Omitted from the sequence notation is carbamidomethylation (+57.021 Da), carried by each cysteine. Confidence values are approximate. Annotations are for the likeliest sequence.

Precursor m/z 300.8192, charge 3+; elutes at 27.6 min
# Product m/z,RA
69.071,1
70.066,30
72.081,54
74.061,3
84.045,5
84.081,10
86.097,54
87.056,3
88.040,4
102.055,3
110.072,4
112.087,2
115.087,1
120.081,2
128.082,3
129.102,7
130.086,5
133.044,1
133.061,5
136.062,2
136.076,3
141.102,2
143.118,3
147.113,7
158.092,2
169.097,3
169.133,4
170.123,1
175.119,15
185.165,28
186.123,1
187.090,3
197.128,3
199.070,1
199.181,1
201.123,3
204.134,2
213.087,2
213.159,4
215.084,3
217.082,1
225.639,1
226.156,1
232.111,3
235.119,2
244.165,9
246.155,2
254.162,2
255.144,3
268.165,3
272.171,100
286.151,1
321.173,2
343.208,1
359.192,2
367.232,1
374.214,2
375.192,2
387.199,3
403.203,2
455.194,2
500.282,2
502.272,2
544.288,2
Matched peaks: {"y1 +K": 147.113, "y1 2+": 74.061, "y4 +PHY": 544.288, "y5 2+ +P": 321.173, "y1-H2O": 129.102, "y1-NH3": 130.086, "a1": 133.044, "a2": 232.111, "P immonium": 70.066, "V immonium": 72.081, "K-NH3 immonium": 84.081, "H immonium": 110.072, "Y immonium": 136.076}
Sequence: CVPPHYK (unlikely)

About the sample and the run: This one is from Mus musculus. Sample details: genotype: wild type. Digested with trypsin. Data were collected with HCD fragmentation on Q Exactive Plus.